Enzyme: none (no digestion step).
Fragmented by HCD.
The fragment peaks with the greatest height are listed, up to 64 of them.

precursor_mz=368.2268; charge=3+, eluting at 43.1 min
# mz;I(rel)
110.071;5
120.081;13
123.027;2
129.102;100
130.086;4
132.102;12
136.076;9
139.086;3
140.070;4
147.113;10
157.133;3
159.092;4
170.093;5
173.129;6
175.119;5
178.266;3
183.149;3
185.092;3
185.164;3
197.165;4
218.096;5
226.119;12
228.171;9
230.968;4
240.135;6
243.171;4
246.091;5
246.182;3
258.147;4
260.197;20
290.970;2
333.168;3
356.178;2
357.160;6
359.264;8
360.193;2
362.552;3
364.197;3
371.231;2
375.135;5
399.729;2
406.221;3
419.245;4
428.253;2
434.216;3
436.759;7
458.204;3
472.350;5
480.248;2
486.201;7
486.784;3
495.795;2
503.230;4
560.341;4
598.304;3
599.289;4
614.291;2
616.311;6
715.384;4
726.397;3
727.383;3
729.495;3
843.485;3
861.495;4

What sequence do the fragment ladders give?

The precursor at m/z 368.2268, charge 3+, has a neutral mass of 1101.659 Da.

y series, C-terminal residue first, counted from water plus a proton (19.018):
y1 132.102: +113.084 = L/I
y2 260.197: +128.095 = K
y3 359.264: +99.067 = V
y4 472.350: +113.086 = L/I
y6 729.495: +257.145 = a gap that fits E + K, or R + T (order open)
Delta mass, final y ion to intact peptide (MH+): 373.17 = a gap, not read here

b ladder (N-terminus first), start = proton (1.007):
b ion 503.230: +502.223 = a gap, not read here
b ion 843.485: +340.255 = a gap, not read here
Between the last b ion and the whole peptide (MH+ - H2O): 241.17 = a gap that fits K + L/I (order open)

Given the precursor mass, the b ion at 503.230 and the y ion at 729.495 break bonds that are 129.05 apart: E
Given the precursor mass, the b ion at 503.230 and the y ion at 472.350 break bonds that are 128.09 apart: K

These steps get as far as [373.17 Da]EKLVKL, leaving the gaps open. L stands for leucine or isoleucine, which have the same mass.

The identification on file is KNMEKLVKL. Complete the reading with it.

- KNM: calculated 373.178, observed 373.17
The whole peptide comes to 1101.658 Da, against 1101.659 measured.

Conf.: 0.99
Annotation:
| m/z | ion |
|---|---|
| 132.102 | y(1) |
| 260.197 | y(2) |
| 359.264 | y(3) |
| 472.350 | y(4) |
| 729.495 | y(6) |
| 503.230 | b(4) |
| 843.485 | b(7) |
| 243.171 | y(2)-NH3 |
| 226.119 | b(2)-NH3 |
| 356.178 | b(3)-H2O |
| 357.160 | b(3)-NH3 |
| 486.201 | b(4)-NH3 |
| 726.397 | b(6)-H2O |
| 727.383 | b(6)-NH3 |
| 364.197 | b(6)-NH3++ |
| 362.552 | prec-NH3+++ |
| 371.231 | int(EKL) |
| 375.135 | int(NME) |